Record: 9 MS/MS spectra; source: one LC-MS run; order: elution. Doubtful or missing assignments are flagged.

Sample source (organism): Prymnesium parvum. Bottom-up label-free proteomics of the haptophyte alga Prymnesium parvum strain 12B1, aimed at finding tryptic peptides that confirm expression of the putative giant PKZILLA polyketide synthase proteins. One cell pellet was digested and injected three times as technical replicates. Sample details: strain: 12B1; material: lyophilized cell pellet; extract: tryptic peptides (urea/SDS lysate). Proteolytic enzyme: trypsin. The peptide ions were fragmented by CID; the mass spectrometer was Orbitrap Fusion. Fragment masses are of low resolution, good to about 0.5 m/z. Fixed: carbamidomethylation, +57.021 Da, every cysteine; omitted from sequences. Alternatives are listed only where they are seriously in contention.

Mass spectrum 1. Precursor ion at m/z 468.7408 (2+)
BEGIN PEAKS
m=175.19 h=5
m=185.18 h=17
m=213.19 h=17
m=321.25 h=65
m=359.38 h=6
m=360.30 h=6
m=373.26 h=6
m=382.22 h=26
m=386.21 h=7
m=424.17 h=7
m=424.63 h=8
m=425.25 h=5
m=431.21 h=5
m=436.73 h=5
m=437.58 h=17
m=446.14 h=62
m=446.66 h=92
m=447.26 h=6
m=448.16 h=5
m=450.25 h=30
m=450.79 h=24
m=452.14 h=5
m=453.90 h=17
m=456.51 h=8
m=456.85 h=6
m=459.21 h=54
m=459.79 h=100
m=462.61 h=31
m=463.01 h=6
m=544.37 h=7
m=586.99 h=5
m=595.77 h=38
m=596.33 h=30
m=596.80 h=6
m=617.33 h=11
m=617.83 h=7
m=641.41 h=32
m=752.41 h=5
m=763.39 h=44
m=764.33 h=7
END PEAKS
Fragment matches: -
Candidate: unknown

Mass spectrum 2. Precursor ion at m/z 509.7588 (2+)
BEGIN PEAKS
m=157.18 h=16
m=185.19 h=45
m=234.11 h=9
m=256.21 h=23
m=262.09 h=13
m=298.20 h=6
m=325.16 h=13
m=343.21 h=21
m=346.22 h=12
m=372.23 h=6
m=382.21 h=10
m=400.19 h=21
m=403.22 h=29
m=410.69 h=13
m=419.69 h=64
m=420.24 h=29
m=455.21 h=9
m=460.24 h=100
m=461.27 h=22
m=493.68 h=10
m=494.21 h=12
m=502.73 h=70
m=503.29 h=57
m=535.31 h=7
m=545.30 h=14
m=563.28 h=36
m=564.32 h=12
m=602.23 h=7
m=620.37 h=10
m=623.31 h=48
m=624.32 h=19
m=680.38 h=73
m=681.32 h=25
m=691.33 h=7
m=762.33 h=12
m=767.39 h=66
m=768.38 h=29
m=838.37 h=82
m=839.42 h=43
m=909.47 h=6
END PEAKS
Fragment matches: 157.18 = y(1)-H2O, 262.09 = y(2), 343.21 = y(3)-H2O, 410.69 = y(8)²⁺, 460.24 = y(9)²⁺, 545.30 = y(5)-H2O, 563.28 = y(5), 564.32 = y(5) isotope
Candidate: VVAADDSVSR
Match confidence: medium, 65%

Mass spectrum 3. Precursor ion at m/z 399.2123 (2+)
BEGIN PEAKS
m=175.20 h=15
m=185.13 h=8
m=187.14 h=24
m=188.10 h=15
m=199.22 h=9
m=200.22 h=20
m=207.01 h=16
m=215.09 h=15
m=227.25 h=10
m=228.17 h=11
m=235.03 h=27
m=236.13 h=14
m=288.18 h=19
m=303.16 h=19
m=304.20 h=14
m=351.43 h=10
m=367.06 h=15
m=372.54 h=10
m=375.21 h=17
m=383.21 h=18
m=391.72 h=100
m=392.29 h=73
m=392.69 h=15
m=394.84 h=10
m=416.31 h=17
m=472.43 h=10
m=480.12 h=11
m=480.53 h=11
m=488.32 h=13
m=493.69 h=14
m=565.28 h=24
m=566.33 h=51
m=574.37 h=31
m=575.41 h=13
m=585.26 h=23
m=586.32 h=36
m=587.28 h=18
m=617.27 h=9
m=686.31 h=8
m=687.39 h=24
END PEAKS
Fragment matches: -
Candidate: unassigned

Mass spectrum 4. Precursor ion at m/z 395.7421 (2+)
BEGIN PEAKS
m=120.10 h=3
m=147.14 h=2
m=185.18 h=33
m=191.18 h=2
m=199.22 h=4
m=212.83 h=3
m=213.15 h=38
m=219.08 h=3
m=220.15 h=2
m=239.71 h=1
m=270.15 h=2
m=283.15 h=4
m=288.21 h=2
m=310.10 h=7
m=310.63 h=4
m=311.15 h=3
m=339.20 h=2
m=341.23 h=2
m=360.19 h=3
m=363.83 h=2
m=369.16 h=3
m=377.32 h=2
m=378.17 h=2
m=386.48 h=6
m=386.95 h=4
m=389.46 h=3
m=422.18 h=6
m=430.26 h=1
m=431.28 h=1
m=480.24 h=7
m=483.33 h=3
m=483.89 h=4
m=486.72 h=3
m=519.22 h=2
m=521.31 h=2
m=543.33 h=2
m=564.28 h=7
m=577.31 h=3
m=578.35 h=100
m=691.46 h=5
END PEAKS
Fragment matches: 120.10 = immonium F, 185.18 = a(2), 213.15 = b(2), 270.15 = b(3), 369.16 = b(4), 422.18 = y(3), 521.31 = y(4), 578.35 = y(5), 691.46 = y(6)
Candidate: VLGVFQK
Match confidence: fairly high, 85%

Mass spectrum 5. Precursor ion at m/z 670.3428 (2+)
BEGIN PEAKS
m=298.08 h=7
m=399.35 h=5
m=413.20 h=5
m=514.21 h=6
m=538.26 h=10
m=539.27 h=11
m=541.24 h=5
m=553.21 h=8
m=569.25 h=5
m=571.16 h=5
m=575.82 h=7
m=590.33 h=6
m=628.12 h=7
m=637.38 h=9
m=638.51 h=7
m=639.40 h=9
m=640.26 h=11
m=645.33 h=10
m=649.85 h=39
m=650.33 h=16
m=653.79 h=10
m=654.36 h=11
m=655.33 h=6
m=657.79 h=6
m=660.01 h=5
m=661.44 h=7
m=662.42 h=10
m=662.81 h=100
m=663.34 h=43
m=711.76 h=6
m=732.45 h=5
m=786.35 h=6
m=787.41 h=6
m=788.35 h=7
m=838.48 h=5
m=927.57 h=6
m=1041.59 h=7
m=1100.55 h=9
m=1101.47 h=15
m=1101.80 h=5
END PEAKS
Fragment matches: -
Candidate: not identified

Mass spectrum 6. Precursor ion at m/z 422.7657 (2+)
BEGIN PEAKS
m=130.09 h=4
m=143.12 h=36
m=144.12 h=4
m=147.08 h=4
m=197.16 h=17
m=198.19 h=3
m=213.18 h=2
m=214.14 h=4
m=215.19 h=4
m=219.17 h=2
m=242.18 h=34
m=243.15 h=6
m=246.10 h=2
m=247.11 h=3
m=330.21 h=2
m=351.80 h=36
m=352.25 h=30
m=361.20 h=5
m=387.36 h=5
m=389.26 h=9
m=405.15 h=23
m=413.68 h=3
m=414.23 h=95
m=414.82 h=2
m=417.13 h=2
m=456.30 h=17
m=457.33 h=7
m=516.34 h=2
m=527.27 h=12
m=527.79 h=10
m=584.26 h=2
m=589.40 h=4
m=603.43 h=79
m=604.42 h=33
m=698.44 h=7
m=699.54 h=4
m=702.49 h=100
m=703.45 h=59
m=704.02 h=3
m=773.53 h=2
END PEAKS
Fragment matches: 130.09 = y(1)-NH3, 143.12 = b(2), 147.08 = y(1), 214.14 = a(3), 242.18 = b(3), 246.10 = y(2), 351.80 = y(6)²⁺, 387.36 = y(7)²⁺, 389.26 = b(4), 414.23 = p-H2O²⁺, 456.30 = y(4), 457.33 = y(4) isotope, 603.43 = y(5), 604.42 = y(5) isotope, 698.44 = b(7), 699.54 = b(7) isotope, 702.49 = y(6), 703.45 = y(6) isotope, 773.53 = y(7)
Candidate: AAVFPLVK
Match confidence: fairly high, 95%

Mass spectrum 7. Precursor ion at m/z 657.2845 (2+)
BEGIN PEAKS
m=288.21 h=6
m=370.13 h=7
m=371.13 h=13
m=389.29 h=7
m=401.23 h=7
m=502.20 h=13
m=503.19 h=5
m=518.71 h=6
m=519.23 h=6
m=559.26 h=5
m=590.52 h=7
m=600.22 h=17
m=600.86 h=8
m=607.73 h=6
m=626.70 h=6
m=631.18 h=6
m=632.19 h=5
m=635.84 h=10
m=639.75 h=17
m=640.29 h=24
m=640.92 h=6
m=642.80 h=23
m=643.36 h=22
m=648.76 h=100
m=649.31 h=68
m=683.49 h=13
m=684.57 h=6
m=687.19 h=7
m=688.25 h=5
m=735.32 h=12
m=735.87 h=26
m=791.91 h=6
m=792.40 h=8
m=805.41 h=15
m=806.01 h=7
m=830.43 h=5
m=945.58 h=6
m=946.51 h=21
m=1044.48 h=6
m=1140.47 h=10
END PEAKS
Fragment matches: -
Candidate: none found

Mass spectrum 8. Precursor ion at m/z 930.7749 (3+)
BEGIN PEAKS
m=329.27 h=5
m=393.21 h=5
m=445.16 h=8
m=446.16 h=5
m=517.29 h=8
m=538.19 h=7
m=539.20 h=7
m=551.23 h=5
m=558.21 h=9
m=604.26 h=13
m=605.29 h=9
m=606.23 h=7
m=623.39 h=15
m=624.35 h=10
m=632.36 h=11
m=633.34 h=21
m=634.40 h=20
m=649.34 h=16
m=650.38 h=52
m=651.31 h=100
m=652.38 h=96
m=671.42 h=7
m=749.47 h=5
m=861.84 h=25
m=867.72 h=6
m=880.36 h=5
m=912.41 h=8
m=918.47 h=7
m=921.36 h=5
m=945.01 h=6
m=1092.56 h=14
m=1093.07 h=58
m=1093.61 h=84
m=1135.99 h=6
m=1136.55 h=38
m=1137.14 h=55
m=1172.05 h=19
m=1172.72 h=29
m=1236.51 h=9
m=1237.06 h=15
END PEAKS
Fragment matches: -
Candidate: no confident match

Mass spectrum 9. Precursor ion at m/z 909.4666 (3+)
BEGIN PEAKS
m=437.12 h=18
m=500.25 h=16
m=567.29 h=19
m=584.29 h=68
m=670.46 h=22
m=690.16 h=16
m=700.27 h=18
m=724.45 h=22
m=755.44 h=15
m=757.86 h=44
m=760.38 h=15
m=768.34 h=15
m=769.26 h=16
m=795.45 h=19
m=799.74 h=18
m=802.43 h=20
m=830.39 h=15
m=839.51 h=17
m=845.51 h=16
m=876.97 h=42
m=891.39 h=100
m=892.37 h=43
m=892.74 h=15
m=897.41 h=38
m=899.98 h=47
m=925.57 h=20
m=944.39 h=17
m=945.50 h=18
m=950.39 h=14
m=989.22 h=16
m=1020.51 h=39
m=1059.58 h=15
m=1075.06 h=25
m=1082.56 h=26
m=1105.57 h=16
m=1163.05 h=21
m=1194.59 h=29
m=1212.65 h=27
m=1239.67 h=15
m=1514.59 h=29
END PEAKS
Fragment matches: -
Candidate: unidentified